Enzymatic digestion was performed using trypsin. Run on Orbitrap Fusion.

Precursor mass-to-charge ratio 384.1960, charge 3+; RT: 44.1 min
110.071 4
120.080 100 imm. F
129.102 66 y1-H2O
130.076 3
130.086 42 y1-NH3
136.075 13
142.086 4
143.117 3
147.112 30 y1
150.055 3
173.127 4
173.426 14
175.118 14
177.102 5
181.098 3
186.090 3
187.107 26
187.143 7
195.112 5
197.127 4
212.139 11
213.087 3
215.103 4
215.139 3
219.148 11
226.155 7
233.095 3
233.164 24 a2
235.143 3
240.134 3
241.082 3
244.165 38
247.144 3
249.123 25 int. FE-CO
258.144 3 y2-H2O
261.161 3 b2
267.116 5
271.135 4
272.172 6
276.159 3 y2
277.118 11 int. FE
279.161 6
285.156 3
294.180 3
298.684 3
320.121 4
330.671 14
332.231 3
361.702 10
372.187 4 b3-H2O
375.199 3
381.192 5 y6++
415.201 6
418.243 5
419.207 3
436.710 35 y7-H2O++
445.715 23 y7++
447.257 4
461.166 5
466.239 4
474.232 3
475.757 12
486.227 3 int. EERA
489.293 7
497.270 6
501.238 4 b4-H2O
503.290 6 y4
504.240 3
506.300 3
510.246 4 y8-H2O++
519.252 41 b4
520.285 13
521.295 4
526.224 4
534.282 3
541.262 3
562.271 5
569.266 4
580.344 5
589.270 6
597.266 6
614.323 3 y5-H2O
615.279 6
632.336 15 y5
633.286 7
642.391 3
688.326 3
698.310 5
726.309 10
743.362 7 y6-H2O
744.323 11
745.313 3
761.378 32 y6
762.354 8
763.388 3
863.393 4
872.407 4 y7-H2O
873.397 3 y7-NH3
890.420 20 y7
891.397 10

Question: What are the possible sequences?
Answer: LFEEERAEK
Match confidence: confident

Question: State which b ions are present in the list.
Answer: b2 and b4.